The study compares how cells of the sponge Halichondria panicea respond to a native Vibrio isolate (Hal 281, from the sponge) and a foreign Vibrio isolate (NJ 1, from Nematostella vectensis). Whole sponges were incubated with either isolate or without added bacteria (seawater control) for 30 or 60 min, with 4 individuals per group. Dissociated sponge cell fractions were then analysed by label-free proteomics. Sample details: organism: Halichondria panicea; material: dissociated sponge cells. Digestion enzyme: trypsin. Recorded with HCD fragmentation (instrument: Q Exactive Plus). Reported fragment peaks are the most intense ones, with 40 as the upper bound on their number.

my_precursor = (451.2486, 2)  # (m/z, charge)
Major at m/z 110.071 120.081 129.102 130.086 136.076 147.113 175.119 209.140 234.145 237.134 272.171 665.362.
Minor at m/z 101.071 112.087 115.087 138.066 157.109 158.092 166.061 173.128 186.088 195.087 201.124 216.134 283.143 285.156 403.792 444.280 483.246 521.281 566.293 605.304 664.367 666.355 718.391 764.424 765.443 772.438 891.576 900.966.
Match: HVVGQFSK
Probability correct: 99%
Elemental formula: C41H64N12O11
Backbone bonds with an ion: 6 of 7
Order not fixed by the main ion series: G4-Q5
Matched peaks: y(1) at 147.11; y(2) at 234.15; y(5) at 566.29; y(6) at 665.36; y(7) at 764.42; b(2) at 237.13; b(5) at 521.28; y(1)-H2O at 129.10; y(1)-NH3 at 130.09; y(2)-H2O at 216.13; a(2) at 209.14; GQ-CO internal at 158.09; GQ internal at 186.09; VGQ internal at 285.16; imm(Q) at 101.07; imm(H) at 110.07; imm(F) at 120.08